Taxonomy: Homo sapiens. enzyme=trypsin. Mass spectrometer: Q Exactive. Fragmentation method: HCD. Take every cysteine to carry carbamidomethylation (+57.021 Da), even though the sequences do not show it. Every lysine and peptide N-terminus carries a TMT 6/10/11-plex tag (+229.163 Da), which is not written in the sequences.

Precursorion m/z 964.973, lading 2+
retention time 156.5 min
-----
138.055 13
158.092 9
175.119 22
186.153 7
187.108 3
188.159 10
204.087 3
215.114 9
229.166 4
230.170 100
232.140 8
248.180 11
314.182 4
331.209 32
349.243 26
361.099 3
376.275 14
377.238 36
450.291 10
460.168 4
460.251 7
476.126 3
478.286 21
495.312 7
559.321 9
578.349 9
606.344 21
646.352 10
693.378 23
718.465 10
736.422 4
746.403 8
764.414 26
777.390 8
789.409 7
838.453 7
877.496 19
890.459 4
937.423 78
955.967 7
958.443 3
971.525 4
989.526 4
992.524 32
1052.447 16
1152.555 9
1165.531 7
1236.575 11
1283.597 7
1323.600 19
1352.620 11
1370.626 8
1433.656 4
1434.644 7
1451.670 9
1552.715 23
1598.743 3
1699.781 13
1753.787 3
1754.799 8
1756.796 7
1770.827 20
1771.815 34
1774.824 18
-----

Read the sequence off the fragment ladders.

For precursor m/z 964.973 and charge 2+: neutral mass 1927.931 Da.

Stepping through the y ions from the C-terminus, beginning from water plus a proton (19.018):
y1 175.119: +156.101 = R
y2 232.140: +57.021 = G
y3 331.209: +99.069 = V
y4 460.251: +129.042 = E
y5 559.321: +99.070 = V
y6 646.352: +87.031 = S
y7 777.390: +131.038 = M
y8 937.423: +160.033 = C(+57.02)
y9 1052.447: +115.024 = D
y10 1165.531: +113.084 = L/I
y11 1236.575: +71.044 = A
y12 1323.600: +87.025 = S
y13 1451.670: +128.070 = Q
y14 1552.715: +101.045 = T
What is left from the last y ion to MH+: 376.22 = F with the terminal +229.16

Series: b; read from: N-terminus; start: a proton (1.007):
b1 377.238: +376.231 = F with the terminal +229.16
b2 478.286: +101.048 = T
b3 606.344: +128.058 = Q
b4 693.378: +87.034 = S
b5 764.414: +71.036 = A
b6 877.496: +113.082 = L/I
b7 992.524: +115.028 = D
b8 1152.555: +160.031 = C(+57.02)
b9 1283.597: +131.042 = M
b10 1370.626: +87.029 = S
b12 1598.743: +228.117 = perhaps D + L/I, or E + V (order unknown)
Delta mass, final b ion to full peptide (MH+ minus water): 312.19 = a mass that would fit R + R

Answer: the peptide is FTQSALDCMSVEVGR, with calculated mass 1927.933 Da. The mass differences alone cannot distinguish L from I.

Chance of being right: 0.99
Assigned peaks:
158.092 → y1-NH3+
175.119 → y1+
187.108 → internal SV
215.114 → y2-NH3+
230.170 → cleaved tag
232.140 → y2+
314.182 → y3-NH3+
331.209 → y3+
349.243 → a1+
377.238 → b1+
450.291 → a2+
460.251 → y4+
478.286 → b2+
559.321 → y5+
578.349 → a3+
606.344 → b3+
646.352 → y6+
693.378 → b4+
736.422 → a5+
746.403 → b5-H2O+
764.414 → b5+
777.390 → y7+
877.496 → b6+
937.423 → y8+
955.967 → precursor-H2O++
992.524 → b7+
1052.447 → y9+
1152.555 → b8+
1165.531 → y10+
1236.575 → y11+
1283.597 → b9+
1323.600 → y12+
1352.620 → b10-H2O+
1370.626 → b10+
1433.656 → y13-H2O+
1434.644 → y13-NH3+
1451.670 → y13+
1552.715 → y14+
1598.743 → b12+